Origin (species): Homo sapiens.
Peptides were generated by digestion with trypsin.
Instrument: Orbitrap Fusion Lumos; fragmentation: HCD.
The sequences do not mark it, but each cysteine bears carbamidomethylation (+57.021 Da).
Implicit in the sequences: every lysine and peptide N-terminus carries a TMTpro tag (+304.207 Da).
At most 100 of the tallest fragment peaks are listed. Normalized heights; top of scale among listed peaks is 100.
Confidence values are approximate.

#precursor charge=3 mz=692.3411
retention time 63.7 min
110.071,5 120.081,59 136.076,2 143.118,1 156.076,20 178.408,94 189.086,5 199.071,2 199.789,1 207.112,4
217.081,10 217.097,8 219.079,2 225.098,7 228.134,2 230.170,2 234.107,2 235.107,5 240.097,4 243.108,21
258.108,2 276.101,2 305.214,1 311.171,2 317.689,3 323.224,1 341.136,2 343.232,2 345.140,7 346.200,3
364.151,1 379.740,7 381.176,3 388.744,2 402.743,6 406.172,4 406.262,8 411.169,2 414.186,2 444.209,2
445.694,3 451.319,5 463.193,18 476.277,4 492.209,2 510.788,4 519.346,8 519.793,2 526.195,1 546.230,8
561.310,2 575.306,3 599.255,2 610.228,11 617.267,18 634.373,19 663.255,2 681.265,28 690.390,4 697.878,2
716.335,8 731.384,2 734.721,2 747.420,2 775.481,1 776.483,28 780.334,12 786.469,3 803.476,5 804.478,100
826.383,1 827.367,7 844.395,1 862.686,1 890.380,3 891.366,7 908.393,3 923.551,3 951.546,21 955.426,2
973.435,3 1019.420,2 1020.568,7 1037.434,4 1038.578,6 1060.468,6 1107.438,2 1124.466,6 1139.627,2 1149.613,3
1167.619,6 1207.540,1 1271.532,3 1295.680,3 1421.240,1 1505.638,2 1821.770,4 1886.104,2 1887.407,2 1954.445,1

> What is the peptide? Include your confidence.
  TLDGIFSEQVAM[Oxidation]GYSH (very high, 99%)

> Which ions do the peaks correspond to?
ion	m/z
b5	804.478
immonium F	120.081
a5	776.483
y6	681.265
y2	243.108
b6	951.546
y1	156.076
b3	634.373
y4	463.193
y6-CH4SO	617.267
y7	780.334
y5	610.228
internal SE	217.081
b1	406.262
y5-CH4SO	546.230
y7-CH4SO	716.335
b2	519.346
internal FS-H2O	217.097
internal SEQ	345.140
y2-H2O	225.098
b7-H2O	1020.568
y8-NH3	891.366
y10	1124.466
y10-CH4SO	1060.468
b8	1167.619
b7	1038.578
immonium H	110.071
internal SE-CO	189.086
internal FS	235.107
internal EQ-H2O	240.097
internal FS-CO	207.112
y9	1037.434
y3	406.172
y8	908.393
y9-CH4SO	973.435
b9	1295.680
b5-H2O	786.469
y8-H2O++	445.694
y8-H2O	890.380
a6	923.551
y11	1271.532
b8-H2O	1149.613
internal EQ	258.108
internal SE-H2O	199.071
internal FSEQ	492.209
internal SEQV	444.209
internal AM[Oxidation]	219.079
y6-H2O	663.255
internal AM[Oxidation]G	276.101
y6++	341.136
internal QV	228.134
immonium Y	136.076
y9-H2O	1019.420
y10-NH3	1107.438
a8	1139.627
intact tag	305.214
internal FSE	364.151
y8-CH4SO	844.395
y11-CH4SO	1207.540

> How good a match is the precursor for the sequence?
Calculated m/z 692.3407 implies an error of +0.6 ppm.

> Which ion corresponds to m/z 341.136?
m/z 341.136 = y6++; the last 6 residues (AMGYSH), charge 2+.

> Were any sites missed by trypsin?
It has none.

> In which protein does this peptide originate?
Protein RCC2 (RCC2, Q9P258), residues 480 to 495.